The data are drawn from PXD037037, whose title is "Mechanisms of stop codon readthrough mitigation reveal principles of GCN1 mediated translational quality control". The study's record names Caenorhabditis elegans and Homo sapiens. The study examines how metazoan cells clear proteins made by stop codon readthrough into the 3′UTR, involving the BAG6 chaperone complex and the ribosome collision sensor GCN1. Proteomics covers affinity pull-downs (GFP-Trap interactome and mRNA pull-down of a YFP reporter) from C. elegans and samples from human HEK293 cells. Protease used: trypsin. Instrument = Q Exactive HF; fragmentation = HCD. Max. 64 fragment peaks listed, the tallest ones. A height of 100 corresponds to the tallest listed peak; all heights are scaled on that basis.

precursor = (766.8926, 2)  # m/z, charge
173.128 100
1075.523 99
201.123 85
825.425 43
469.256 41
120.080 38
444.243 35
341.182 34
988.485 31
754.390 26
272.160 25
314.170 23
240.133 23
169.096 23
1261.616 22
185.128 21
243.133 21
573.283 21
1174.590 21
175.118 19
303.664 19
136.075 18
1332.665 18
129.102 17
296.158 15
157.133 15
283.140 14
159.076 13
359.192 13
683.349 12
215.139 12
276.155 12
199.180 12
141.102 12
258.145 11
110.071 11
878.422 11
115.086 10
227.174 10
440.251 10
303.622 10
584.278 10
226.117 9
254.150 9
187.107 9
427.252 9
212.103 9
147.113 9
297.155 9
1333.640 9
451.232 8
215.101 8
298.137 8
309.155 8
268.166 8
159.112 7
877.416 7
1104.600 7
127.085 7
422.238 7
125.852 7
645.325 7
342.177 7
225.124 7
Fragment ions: 175.118 is y1 +R, 469.256 is y3 +FF, 584.278 is y4 +D, 683.349 is y5 +V, 754.390 is y6 +A, 825.425 is y7 +A, 988.485 is y8 +Y, 1075.523 is y9 +S, 1174.590 is y10 +V, 1261.616 is y11 +S, 1332.665 is y12 +A, 201.123 is b2 +SL, 272.160 is b3 +A, 359.192 is b4 +S, 254.150 is b3-H2O, 341.182 is b4-H2O, 440.251 is b5-H2O, 173.128 is a2, 157.133 is int. LA-CO, 159.076 is int. AS, 159.112 is int. SV-CO, 169.096 is int. SV-H2O, 185.128 is int. LA, 187.107 is int. SV, 215.101 is int. VD, 240.133 is int. ASV-H2O, 258.145 is int. ASV, 120.080 is imm(F), 136.075 is imm(Y)
Potential peptides:
- SLASVSYAAVDFFR [0.99]
Mods: none
Calculated mass: 1531.7671 Da
Precursor mass error: +2.3 ppm
Matched intensity: 67%
Cleavages seen: 11 of 13
Source protein: ATP-dependent RNA helicase DDX50 (DDX50, Q9BQ39)
Species: Homo sapiens